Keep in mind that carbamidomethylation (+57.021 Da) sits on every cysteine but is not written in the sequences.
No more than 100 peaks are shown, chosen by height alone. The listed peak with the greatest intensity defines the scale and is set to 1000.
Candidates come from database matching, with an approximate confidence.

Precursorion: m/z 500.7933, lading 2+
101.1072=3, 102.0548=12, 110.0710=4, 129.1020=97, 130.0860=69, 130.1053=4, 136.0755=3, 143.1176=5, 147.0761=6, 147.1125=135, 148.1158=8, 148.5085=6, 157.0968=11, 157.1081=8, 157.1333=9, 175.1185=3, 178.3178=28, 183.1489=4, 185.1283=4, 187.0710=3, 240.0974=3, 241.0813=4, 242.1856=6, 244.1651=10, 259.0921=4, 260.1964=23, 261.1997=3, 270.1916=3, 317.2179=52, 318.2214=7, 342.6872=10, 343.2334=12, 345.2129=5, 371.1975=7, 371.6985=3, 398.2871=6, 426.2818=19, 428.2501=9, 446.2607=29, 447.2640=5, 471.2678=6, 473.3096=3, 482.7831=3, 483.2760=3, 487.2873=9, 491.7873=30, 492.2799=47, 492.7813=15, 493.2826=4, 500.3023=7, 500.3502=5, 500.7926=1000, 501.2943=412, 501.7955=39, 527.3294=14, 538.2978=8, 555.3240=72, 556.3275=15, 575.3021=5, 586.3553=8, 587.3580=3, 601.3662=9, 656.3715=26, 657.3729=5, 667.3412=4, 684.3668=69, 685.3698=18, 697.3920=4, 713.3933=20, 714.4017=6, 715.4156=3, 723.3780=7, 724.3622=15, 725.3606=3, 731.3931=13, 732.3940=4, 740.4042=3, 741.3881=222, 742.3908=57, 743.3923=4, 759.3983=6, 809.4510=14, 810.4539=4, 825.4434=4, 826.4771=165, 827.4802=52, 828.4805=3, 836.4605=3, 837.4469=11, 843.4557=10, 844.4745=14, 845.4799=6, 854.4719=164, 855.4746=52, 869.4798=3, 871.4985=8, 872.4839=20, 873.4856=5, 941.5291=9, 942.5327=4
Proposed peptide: RLGVEEGLK
Confidence: 50%
Competing matches: RLGVEEGIK [50%]
The I/L forms fit the peaks equally well.
Peak assignments (best match):
  147.1125 y1
  260.1964 y2
  317.2179 y3
  446.2607 y4
  575.3021 y5
  731.3931 y7
  844.4745 y8
  270.1916 b2
  426.2818 b4
  555.3240 b5
  684.3668 b6
  342.6872 b6²⁺
  741.3881 b7
  371.1975 b7²⁺
  854.4719 b8
  129.1020 y1-H2O
  130.0860 y1-NH3
  242.1856 y2-H2O
  428.2501 y4-H2O
  538.2978 b5-NH3
  667.3412 b6-NH3
  723.3780 b7-H2O
  724.3622 b7-NH3
  836.4605 b8-H2O
  837.4469 b8-NH3
  398.2871 a4
  527.3294 a5
  656.3715 a6
  713.3933 a7
  826.4771 a8
  491.7873 precursor-H2O²⁺
  492.2799 precursor-NH3²⁺
  500.7926 precursor²⁺
  157.0968 GV internal
  187.0710 EG internal
  241.0813 EE-H2O internal
  259.0921 EE internal
  101.1072 immonium K
  102.0548 immonium E
  130.1053 y1-H2O isotope
  148.1158 y1 isotope
  261.1997 y2 isotope
  318.2214 y3 isotope
  371.6985 b7²⁺ isotope
  447.2640 y4 isotope
  492.7813 precursor-NH3²⁺ isotope
  493.2826 precursor-NH3²⁺ 2nd isotope
  501.2943 precursor²⁺ isotope
  501.7955 precursor²⁺ 2nd isotope
  556.3275 b5 isotope
  657.3729 a6 isotope
  685.3698 b6 isotope
  714.4017 a7 isotope
  725.3606 b7-NH3 isotope
  732.3940 y7 isotope
  742.3908 b7 isotope
  743.3923 b7 2nd isotope
  827.4802 a8 isotope
  828.4805 a8 2nd isotope
  845.4799 y8 isotope
  855.4746 b8 isotope

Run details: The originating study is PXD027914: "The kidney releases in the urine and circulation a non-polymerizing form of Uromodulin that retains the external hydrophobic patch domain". Conditions of this sample: organism: Homo sapiens; method: Orbitrap Fusion Lumos, trypsin digest, EThcD. Digestion: trypsin. The fragments were produced by HCD.